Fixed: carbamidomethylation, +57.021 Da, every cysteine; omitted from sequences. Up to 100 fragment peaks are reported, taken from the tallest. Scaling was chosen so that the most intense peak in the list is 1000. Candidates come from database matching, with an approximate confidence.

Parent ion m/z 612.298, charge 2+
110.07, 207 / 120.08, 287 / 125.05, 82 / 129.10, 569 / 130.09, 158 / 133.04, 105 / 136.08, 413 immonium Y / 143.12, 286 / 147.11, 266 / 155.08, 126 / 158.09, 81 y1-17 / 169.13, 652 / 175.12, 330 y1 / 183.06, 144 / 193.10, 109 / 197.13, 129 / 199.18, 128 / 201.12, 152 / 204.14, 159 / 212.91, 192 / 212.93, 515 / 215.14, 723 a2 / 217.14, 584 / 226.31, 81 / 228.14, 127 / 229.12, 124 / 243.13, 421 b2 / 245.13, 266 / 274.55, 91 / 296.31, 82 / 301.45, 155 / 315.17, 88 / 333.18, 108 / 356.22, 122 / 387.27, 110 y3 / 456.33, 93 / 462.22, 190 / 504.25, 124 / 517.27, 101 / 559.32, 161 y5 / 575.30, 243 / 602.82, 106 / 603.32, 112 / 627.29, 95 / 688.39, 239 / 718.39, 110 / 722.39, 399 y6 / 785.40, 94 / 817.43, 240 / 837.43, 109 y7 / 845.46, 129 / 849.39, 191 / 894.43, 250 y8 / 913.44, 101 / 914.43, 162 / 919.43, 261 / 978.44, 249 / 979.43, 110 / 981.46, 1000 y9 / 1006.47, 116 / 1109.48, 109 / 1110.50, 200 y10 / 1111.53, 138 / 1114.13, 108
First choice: LESGDYGDLVR 0.99
Modifications: none
Calculated monoisotopic mass: 1222.5830 Da
Bonds covered: 8 of 10
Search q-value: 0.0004
Protein: Cytoskeleton-associated protein 5 isoform X1 (ckap5, A0AC58IV72)
Species: Danio rerio
Precursor neutral mass: 1222.581 Da
Further peaks fit a co-eluting peptide: KLEEM[Oxidation]TGNVELLEEGK/3 at m/z 612.31, with y1 147.11, y2 204.14, y3 333.18, y4 462.22, y5 575.30, y6 688.39, y7 817.43, b8 919.43

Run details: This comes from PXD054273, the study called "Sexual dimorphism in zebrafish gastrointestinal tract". Organism: Danio rerio. Experimental condition: material: gastrointestinal tract. The peptides result from digestion with trypsin. Acquisition: HCD on Q Exactive HF.